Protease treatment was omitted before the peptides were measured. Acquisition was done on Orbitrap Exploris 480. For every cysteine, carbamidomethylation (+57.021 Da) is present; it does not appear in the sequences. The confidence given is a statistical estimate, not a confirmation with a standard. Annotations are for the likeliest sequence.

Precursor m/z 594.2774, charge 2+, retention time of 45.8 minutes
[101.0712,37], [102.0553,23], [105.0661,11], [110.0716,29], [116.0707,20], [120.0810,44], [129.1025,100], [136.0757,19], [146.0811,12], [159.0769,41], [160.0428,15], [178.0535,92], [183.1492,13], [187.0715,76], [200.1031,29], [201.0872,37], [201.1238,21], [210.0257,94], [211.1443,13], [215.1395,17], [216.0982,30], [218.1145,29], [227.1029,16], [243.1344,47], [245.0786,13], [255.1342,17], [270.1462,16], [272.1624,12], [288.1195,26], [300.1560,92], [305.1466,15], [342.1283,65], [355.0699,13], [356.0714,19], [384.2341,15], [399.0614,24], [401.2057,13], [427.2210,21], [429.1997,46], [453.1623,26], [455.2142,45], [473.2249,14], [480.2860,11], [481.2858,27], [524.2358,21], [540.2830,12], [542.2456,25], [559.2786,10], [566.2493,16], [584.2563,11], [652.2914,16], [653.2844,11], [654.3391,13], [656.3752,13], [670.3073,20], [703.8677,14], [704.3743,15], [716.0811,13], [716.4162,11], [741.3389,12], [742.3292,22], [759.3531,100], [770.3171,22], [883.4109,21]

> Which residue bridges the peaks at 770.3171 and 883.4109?
The residue matching the gap of 113.0938 is leucine or isoleucine (L/I), residue mass 113.0841.

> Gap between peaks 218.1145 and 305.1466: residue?
The two peaks differ by 87.0321; this matches serine (S), residue mass 87.0320.

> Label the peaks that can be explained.
101.07 imm(Q), 102.06 imm(E), 159.08 a2, 187.07 b2, 200.10 y2-H2O, 201.09 y2-NH3, 218.11 y2, 272.16 a3, 288.12 y3-NH3, 300.16 b3, 305.15 y3, 342.13 internal PED, 401.21 y4-NH3, 429.20 b4, 455.21 internal PEDL, 542.25 internal PEDLS, 670.31 internal PEDLSQ, 741.34 y7-H2O, 742.33 y7-NH3, 759.35 y7, 770.32 b7, 883.41 b8

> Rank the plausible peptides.
DALEPEDLSQA
How sure: near certain, 99%